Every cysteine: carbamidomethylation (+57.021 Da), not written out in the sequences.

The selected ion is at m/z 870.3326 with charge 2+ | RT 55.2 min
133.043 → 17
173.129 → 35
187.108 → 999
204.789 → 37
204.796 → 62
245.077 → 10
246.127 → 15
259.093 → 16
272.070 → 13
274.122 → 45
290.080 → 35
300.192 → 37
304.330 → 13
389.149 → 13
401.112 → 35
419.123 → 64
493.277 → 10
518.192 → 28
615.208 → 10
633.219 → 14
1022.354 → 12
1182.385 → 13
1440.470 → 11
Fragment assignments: 187.108 = y2, 419.123 = int(CEE), 274.122 = b2, 300.192 = y3, 401.112 = int(CEE-H2O), 290.080 = int(CE), 518.192 = b4, 133.043 = a1, 259.093 = int(EE), 246.127 = a2, 633.219 = b5, 1182.385 = b9, 389.149 = b3, 272.070 = int(CE-H2O), 1022.354 = b8, 1440.470 = b11, 615.208 = b5-H2O, 245.077 = int(DE)
Best candidate: CLDEDCTQCEELPA - 99%
Chemical formula: C67H106N18O30S3 | Calculated monoisotopic mass: 1738.6484 Da | Precursor error: +1.3 ppm | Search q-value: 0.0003 | Precursor neutral mass: 1738.651 Da | Residues the ladder does not order: C1-L2, C6-Q8, P13-A14

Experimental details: The proteins underwent trypsin digestion. MS/MS acquired on Q Exactive.